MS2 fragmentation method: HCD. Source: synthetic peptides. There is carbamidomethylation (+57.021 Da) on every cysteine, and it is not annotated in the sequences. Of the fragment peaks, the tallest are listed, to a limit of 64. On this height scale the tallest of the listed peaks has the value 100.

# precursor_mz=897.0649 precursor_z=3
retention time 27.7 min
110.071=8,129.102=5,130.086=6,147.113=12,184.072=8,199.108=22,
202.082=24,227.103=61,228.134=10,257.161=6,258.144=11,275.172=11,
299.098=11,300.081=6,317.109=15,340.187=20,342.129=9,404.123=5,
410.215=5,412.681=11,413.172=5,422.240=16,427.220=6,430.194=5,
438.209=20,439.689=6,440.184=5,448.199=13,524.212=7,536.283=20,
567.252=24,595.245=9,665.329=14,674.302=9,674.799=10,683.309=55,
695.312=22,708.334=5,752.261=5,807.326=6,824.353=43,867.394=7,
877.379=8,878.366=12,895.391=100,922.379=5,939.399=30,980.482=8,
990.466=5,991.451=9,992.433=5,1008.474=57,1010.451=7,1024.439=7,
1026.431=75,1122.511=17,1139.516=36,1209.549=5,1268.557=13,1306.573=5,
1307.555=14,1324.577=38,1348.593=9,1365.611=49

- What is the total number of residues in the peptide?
  23 amino acid residues.

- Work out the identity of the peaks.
  110.071 imm. H, 129.102 y1-H2O, 130.086 y1-NH3, 147.113 y1, 184.072 b2-H2O, 199.108 int(PE-CO), 202.082 b2, 227.103 int(PE), 228.134 int(IN), 257.161 y2-H2O, 258.144 y2-NH3, 275.172 y2, 299.098 int(NSD-H2O), 317.109 int(NSD), 340.187 int(PEL), 342.129 int(DPE), 404.123 int(NCE), 410.215 a4, 412.681 b7++, 422.240 y3, 427.220 int(PELS), 430.194 int(INSD), 438.209 b4, 439.689 b8-NH3++, 448.199 b8++, 524.212 int(HEQE), 536.283 y4, 567.252 b5, 665.329 y5, 674.302 y11-H2O++, 674.799 y11-NH3++, 683.309 y11++, 695.312 b6, 807.326 b7-NH3, 824.353 b7, 867.394 a8, 877.379 b8-H2O, 878.366 b8-NH3, 895.391 b8, 922.379 y7-NH3, 939.399 y7, 980.482 a9, 990.466 b9-H2O, 991.451 b9-NH3, 1008.474 b9, 1026.431 y8, 1122.511 b10, 1139.516 y9, 1209.549 b11, 1268.557 y10, 1306.573 b12-H2O, 1307.555 b12-NH3, 1324.577 b12, 1348.593 y11-NH3, 1365.611 y11

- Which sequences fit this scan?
  NSVHEQEAINSDPELSNCENFQK
Confidence: high, 99%

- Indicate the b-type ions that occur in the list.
  b2, b4, b5, b6, b7, b8, b9, b10, b11 and b12.

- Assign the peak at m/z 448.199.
  That peak, m/z 448.199, is b8++: the first 8 residues (NSVHEQEA), charge 2+.